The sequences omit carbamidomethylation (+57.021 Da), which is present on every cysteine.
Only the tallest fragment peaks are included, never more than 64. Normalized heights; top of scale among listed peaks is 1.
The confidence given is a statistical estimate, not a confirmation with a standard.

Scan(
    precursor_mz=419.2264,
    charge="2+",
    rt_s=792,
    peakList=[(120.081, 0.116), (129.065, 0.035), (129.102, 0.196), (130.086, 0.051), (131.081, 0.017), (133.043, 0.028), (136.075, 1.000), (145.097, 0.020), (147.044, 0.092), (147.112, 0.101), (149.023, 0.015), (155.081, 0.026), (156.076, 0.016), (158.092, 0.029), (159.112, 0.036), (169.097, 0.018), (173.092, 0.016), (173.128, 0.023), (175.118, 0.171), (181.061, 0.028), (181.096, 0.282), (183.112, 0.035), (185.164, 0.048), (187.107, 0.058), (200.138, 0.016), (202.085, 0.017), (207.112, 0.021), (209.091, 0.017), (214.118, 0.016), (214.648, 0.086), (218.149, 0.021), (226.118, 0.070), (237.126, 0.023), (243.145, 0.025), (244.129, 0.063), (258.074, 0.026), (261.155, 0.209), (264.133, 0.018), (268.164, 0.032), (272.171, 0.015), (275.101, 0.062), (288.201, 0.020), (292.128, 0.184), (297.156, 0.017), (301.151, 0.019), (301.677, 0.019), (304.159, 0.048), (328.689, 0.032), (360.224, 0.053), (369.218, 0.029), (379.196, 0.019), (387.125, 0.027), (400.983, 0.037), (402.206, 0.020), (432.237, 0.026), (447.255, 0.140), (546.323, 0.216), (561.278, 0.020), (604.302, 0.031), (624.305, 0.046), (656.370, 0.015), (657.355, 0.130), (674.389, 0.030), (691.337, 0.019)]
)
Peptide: YQVSVNK
ID confidence: very high
Molecular formula: C37H60N10O12
Share of listed intensity explained: 61%
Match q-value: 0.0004
Protein's organism: Mus musculus
Order not fixed by the main ion series: Y1-Q2
Matched peaks: 129.102 [y1-H2O], 130.086 [y1-NH3], 136.075 [imm. Y], 147.112 [y1], 159.112 [internal VS-CO], 169.097 [internal VS-H2O], 187.107 [internal VS], 214.118 [internal VN], 243.145 [y2-H2O], 244.129 [y2-NH3], 261.155 [y2], 264.133 [a2], 275.101 [b2-NH3], 292.128 [b2], 301.151 [internal SVN], 328.689 [y6-H2O²⁺], 360.224 [y3], 447.255 [y4], 546.323 [y5], 656.370 [y6-H2O], 657.355 [y6-NH3], 691.337 [b6]

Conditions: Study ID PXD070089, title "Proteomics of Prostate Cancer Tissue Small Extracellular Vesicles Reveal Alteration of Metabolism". Source organism: Mus musculus. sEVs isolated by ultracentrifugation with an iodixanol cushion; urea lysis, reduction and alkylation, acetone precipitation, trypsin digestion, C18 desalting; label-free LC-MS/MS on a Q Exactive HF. Sample details: material: prostate tissue small extracellular vesicles; extract: ultracentrifugation with iodixanol density cushion. Digestion: trypsin. The mass spectrometer used was Q Exactive HF, with HCD as the fragmentation method.